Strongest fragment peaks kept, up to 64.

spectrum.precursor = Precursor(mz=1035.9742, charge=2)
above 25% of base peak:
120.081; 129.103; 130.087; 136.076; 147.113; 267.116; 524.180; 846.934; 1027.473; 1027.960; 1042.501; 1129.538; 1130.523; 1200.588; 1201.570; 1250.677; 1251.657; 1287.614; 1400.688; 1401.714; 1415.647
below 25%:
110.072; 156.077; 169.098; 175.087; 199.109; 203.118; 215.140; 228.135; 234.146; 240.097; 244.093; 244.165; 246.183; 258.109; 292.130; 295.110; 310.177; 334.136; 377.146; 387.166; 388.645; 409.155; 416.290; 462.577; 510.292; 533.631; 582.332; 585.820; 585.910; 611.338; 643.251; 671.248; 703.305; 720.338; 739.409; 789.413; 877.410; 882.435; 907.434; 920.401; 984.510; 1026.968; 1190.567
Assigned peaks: 147.113 [y1 +K], 310.177 [y2 +Y], 510.292 [y4 +SL], 611.338 [y5 +T], 739.409 [y6 +Q], 1042.501 [y9 +SDT], 1129.538 [y10 +S], 1200.588 [y11 +A], 1287.614 [y12 +S], 1400.688 [y13 +L], 295.110 [b2 +M[Oxidation]F], 409.155 [b3 +N], 524.180 [b4 +D], 671.248 [b5 +F], 129.103 [y1-H2O], 130.087 [y1-NH3], 720.338 [b6-CH4SO], 267.116 [a2], 643.251 [a5], 1026.968 [p-H2O++], 377.146 [int. FND], 120.081 [imm F], 136.076 [imm Y], 1027.473 [p-H2O++ M+1]
Proposed peptide: M[Oxidation]FNDFLSASSDTQTSLYK [99%]
PTMs: oxidation on M1
Elemental formula: C90H135N21O33S
Theoretical neutral mass: 2069.9252 Da
Precursor error: +4.2 ppm
Explained intensity: 54%
Bonds covered: 13 of 17
Source protein: Hydroxymethylglutaryl-CoA synthase, mitochondrial (HMGCS2, P54868)
Taxon: Homo sapiens

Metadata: The sample originates from Homo sapiens. The sample: method: Q Exactive, LC-MS/MS. Precursors were fragmented using HCD.